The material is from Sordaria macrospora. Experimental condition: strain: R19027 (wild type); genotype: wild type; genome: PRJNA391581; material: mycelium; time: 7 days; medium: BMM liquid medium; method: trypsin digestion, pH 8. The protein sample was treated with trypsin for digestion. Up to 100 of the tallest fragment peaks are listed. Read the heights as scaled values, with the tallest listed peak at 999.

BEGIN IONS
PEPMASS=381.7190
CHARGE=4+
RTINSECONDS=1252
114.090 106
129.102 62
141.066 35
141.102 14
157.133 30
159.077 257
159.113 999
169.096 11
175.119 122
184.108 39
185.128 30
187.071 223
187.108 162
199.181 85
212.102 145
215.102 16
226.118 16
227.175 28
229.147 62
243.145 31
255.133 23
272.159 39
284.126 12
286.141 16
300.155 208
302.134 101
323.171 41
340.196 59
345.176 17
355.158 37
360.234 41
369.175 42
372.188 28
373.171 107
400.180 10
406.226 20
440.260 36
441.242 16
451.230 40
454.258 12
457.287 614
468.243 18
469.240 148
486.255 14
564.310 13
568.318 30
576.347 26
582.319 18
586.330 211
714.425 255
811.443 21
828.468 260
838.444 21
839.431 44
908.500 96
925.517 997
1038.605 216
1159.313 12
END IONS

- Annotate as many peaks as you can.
  y1 +R	175.119
y3 +GK	360.234
y4 +P	457.287
y4 2+	229.147
y5 +E	586.330
y6 +K	714.425
y7 +N	828.468
y8 +P	925.517
y9 +L	1038.605
y10 2+ +L	576.347
b2 +SV	187.108
b3 +D	302.134
b4 +A	373.171
b5 +L	486.255
y4-NH3	440.260
y5-H2O	568.318
y7-NH3	811.443
y7-NH3 2+	406.226
y8-NH3	908.500
y8-H2O 2+	454.258
b2-H2O	169.096
b3-H2O	284.126
b4-H2O	355.158
b5-H2O	468.243
a2	159.113
a4	345.176
int. AL-CO	157.133
int. DA-CO	159.077
int. PN-CO	184.108
int. AL	185.128
int. DA	187.071
int. LL-CO	199.181
int. PN	212.102
int. VD	215.102
int. LL	227.175
int. NK	243.145
int. VDA	286.141
int. DAL	300.155
int. PNK	340.196
int. NKE	372.188
int. PNKE	469.240

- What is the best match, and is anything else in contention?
  SVDALLPNKEPGKR
P(correct): 99%
Could also be: none

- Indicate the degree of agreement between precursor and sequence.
  Calculation gives m/z 381.7190, hence an error of +0.1 ppm.

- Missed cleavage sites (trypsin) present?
  The sequence shows 2: after K9 and K13.